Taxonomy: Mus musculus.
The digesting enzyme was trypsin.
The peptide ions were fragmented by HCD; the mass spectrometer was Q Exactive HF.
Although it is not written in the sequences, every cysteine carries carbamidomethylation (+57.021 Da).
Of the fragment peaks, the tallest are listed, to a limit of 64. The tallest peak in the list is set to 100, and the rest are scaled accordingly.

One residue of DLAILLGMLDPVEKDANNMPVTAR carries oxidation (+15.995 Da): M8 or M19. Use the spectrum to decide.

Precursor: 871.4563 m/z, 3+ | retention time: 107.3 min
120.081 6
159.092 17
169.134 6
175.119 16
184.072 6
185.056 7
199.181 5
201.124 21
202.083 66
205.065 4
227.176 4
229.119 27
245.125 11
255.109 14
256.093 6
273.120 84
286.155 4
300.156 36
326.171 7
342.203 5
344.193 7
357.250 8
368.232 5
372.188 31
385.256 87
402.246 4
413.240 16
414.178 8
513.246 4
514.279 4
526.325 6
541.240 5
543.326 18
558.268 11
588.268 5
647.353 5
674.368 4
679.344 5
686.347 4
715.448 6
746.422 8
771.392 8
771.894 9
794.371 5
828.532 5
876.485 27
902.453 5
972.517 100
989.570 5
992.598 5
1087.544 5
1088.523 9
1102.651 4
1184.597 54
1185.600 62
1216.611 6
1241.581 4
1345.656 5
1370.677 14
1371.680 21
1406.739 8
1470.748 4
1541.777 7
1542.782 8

The modification is on M8: DLAILLGM[Oxidation]LDPVEKDANNMPVTAR. The ion evidence from y14^2 at 771.392, y10 at 1088.523 and y14 at 1541.777 matches a modified M8 and not a modification on M19.

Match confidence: 0.99
Annotated peaks: [(175.119, "y1"), (201.124, "a2"), (229.119, "b2"), (300.156, "b3"), (413.240, "b4"), (526.325, "b5"), (543.326, "y5"), (674.368, "y6"), (771.392, "y14^2"), (771.894, "y14^2 13C"), (902.453, "y8"), (1088.523, "y10"), (1216.611, "y11"), (1345.656, "y12"), (1541.777, "y14"), (1542.782, "y14 13C")]